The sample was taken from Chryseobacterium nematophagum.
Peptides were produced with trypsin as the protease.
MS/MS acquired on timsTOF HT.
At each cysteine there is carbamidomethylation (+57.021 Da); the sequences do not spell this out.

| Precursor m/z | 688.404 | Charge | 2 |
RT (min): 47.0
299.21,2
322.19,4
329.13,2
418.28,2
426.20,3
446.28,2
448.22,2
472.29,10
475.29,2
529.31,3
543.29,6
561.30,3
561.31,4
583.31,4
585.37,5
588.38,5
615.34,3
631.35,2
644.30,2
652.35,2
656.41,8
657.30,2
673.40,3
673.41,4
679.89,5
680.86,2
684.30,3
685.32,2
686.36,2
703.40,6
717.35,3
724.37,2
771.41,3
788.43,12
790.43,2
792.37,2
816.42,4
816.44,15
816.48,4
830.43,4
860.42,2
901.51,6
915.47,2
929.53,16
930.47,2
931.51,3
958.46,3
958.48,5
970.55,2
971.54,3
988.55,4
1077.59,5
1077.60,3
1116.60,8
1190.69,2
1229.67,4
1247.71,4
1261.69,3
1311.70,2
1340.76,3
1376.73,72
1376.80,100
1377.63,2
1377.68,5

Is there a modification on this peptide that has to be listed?
The answer is no.

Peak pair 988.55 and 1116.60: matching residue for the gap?
With a residue mass of 128.06, glutamine (Q) matches the gap of 128.05.

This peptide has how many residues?
Residue count: 12.

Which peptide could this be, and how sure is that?
KGIFNIDLSQIK
Certainty: 99%

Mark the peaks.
[(299.21, "b3"), (418.28, "a4"), (446.28, "b4"), (475.29, "y4"), (543.29, "b5-NH3"), (588.38, "y5"), (615.34, "b11(2+)"), (673.40, "b6"), (679.89, "precursor-NH3(2+)"), (686.36, "y6-NH3"), (703.40, "y6"), (771.41, "b7-NH3"), (788.43, "b7"), (816.48, "y7"), (901.51, "b8"), (970.55, "b9-H2O"), (988.55, "b9"), (1077.59, "y9"), (1116.60, "b10"), (1190.69, "y10"), (1229.67, "b11"), (1247.71, "y11")]

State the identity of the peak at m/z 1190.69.
The signal at m/z 1190.69 is annotated y10: the last 10 residues (IFNIDLSQIK), charge 1+.

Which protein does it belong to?
Probable transcriptional regulatory protein D1632_04175 (D1632_04175, A0A3M7LF70), residues 134 to 145; the same sequence is also encoded elsewhere (other genes: 1).